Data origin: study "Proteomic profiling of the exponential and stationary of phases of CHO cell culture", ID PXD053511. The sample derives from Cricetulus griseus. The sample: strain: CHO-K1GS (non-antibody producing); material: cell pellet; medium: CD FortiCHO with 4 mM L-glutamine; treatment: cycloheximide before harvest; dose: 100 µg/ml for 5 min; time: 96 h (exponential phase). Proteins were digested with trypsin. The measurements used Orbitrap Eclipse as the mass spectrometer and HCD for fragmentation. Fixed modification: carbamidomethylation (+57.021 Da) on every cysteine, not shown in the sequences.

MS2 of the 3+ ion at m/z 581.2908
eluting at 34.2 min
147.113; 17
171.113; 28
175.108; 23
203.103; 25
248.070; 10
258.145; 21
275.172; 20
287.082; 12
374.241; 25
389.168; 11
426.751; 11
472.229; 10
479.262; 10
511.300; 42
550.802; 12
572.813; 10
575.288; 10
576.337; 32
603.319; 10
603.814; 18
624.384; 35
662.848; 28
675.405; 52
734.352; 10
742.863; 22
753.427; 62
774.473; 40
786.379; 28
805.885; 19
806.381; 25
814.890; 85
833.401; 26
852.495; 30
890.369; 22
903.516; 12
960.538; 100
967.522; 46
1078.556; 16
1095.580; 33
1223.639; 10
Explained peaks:
y1 147.113
y2 275.172
y3 374.241
y4 511.300
y5 624.384
y6 753.427
y7 852.495
y7 2+ 426.751
y8 967.522
y9 1095.580
y10 1223.639
y11 2+ 662.848
y12 2+ 742.863
y13 2+ 786.379
y14 2+ 814.890
b2 171.113
b3 258.145
b8 890.369
b13 2+ 734.352
y9-NH3 1078.556
y10-H2O 2+ 603.319
y10-NH3 2+ 603.814
y14-H2O 2+ 805.885
y14-NH3 2+ 806.381
p-H2O 3+ 575.288
SC internal 248.070
VELH internal 479.262
Proposed peptides:
1) IGSCTQQDVELHVQK | 0.99
Modified residues: only the fixed ones; Error: +2.3 ppm; Explained intensity: 65%; Neutral mass: 1740.851 Da
Probable co-eluting peptide: TTGEVVSGVVSK [z=2] - b2 203.103, b4 389.168, y6 576.337, y7 675.405, y8 774.473, y9 903.516, y10 960.538